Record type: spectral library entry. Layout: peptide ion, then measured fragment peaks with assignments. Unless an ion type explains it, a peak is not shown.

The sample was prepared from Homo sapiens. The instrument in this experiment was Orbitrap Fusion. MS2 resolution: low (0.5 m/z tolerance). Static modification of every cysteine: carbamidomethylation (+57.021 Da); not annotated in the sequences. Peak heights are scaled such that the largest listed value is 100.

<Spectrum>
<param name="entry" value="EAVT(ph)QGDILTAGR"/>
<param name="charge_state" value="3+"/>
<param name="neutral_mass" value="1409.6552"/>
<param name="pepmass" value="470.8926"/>
<mz>609.31 610.35 285.12 175.11 591.31 500.28 630.34 387.28 201.15 232.17 158.18</mz>
<intensity>100 37 33 21 16 15 10 9 8 8 7</intensity>
<annotation>"b5" "b5 13C" "y3-H2O or b6-H3PO4^2" "y1" "b5-H2O" "y5-NH3" "y6" "y4-NH3" "b2" "y2" "y1-NH3"</annotation>
</Spectrum>
Conf.: almost certain, 98%

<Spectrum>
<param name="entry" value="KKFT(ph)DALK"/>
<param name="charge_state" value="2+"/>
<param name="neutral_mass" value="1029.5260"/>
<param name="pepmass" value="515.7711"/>
<mz>129.12 771.37 147.11 240.16 260.19 101.12 884.50 242.16 700.26 386.29 754.41</mz>
<intensity>100 72 54 44 32 18 15 11 11 9 8</intensity>
<annotation>"y1-H2O" "b6" "y1" "b2-NH3" "y2" "a1" "b7" "y2-H2O" "b5" "b3-H2O" "b6-NH3"</annotation>
</Spectrum>
Conf.: highly likely, 90%